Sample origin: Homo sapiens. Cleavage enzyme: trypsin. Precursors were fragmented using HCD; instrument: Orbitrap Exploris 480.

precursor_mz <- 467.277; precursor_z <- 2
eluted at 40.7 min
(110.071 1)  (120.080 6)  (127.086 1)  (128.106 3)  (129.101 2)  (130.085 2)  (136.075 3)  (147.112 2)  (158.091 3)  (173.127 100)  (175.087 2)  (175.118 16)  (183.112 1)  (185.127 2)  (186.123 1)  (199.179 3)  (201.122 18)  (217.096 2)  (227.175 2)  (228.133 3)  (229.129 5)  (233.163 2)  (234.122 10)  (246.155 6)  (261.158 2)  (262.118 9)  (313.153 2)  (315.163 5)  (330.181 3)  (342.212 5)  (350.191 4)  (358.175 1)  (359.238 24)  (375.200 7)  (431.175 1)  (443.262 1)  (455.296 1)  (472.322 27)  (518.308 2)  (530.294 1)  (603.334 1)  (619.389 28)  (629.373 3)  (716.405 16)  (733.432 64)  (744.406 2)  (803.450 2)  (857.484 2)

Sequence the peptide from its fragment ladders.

The precursor at m/z 467.277, charge 2+, has a neutral mass of 932.539 Da.

y ions, from the C-terminus, starting at water plus a proton (19.018):
y1 175.118: +156.100 = R
y2 246.155: +71.037 = A
y3 359.238: +113.083 = L/I
y4 472.322: +113.084 = L/I
y5 619.389: +147.067 = F
y6 733.432: +114.043 = N
From the last y ion up to MH+: 200.11 = a gap that could be L/I + S, or T + V

b series, N-terminal residue first, counted from a proton (1.007):
b2 201.122: +200.115 = a gap that could be L/I + S, or T + V
b3 315.163: +114.041 = N

Reading, N- to C-terminus: (200.115 Da)NFLLAR (unresolved stretches are given as masses). Mass does not tell L from I, so L stands for either.

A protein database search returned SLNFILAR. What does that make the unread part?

- SL: calculated 200.116, observed 200.115
Total: 932.544 Da calculated, 932.539 Da from the precursor.

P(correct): 99%
Peak annotations:
a2: 173.127
y6: 733.432
y5: 619.389
y4: 472.322
y3: 359.238
b2: 201.122
y6-NH3: 716.405
y1: 175.118
NF-CO internal: 234.122
NF internal: 262.118
LNF internal: 375.200
y2: 246.155
immonium F: 120.080
b3: 315.163
y3-NH3: 342.212
y2-NH3: 229.129
LN internal: 228.133
y1-NH3: 158.091
IL-CO internal: 199.179
FI-CO internal: 233.163
FI internal: 261.158
IL internal: 227.175
LA internal: 185.127
y4-NH3: 455.296
b2-H2O: 183.112